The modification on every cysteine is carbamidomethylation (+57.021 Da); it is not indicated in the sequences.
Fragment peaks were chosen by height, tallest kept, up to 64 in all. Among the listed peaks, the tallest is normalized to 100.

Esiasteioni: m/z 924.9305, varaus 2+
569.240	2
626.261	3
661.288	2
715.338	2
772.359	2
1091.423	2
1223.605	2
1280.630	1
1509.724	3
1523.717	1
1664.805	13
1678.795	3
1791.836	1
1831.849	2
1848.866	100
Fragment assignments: 569.240 b6+, 626.261 b7+, 715.338 y7+, 772.359 y8+, 1223.605 y13+, 1280.630 y14+, 1678.795 y18+, 1791.836 y19+, 1848.866 precursor+
Likeliest peptide: GP(ox)P(ox)GPMGPP(ox)GLAGPP(ox)GESGR (confidence 0.15) or GPP(ox)GPM(ox)GPP(ox)GLAGPP(ox)GESGR (confidence 0.10) or GP(ox)PGPM(ox)GPP(ox)GLAGPP(ox)GESGR (confidence 0.05)
Localization is not certain.

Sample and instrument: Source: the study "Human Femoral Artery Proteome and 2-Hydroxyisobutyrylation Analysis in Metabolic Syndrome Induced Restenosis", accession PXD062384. Organism: Homo sapiens. Cleavage enzyme: trypsin. Spectra from timsTOF Pro. Charge deconvolution was applied to those fragments whose charge was readable.